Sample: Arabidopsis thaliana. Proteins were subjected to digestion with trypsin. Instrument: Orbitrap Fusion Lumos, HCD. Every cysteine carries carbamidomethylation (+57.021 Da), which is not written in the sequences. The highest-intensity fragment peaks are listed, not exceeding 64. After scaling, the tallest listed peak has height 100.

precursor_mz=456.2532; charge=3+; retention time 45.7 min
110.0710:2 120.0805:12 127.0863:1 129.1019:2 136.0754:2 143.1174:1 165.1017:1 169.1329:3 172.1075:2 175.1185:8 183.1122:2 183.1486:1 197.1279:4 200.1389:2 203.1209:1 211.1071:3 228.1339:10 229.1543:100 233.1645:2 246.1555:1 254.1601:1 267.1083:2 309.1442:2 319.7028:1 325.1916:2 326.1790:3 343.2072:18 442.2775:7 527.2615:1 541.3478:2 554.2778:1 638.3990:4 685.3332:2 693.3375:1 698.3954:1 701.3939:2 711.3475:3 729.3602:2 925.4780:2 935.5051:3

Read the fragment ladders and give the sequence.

Given a precursor m/z of 456.2532 and a charge of 3+, the neutral mass equals 1365.738 Da.

y ladder (C-terminus first), start = water + proton (19.018):
y1 175.1185: +156.1007 = R
y2 246.1555: +71.0370 = A
y3 343.2072: +97.0517 = P
y4 442.2775: +99.0703 = V
y5 541.3478: +99.0703 = V
y6 638.3990: +97.0512 = P
From the last y ion to the intact peptide (MH+): 728.35 = a stretch of undetermined residues

The b ions, taken from the N-terminus, build up from a proton (1.007):
b? 527.2615: +526.2542 = a stretch of undetermined residues
b? 729.3602: +202.0987 = a gap consistent with T + T
b? 925.4780: +196.1178 = possibly P + V (order not shown)

Putting the steps together: (526.2542 Da)(202.0987 Da)PVVPAR. This is not a full sequence.

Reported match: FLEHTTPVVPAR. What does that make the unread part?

- FLEH: calculated 526.254, observed 526.2542
- TT: calculated 202.095, observed 202.0987
The whole peptide comes to 1365.740 Da, against 1365.738 measured.

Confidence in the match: 0.99
Peak identities:
mz,ion
343.2072,y3
120.0805,immonium F
175.1185,y1
442.2775,y4
638.3990,y6
326.1790,y3-NH3
711.3475,b6-H2O
233.1645,a2
110.0710,immonium H
541.3478,y5
729.3602,b6
172.1075,y3++
925.4780,b8
527.2615,b4
246.1555,y2
319.7028,y6++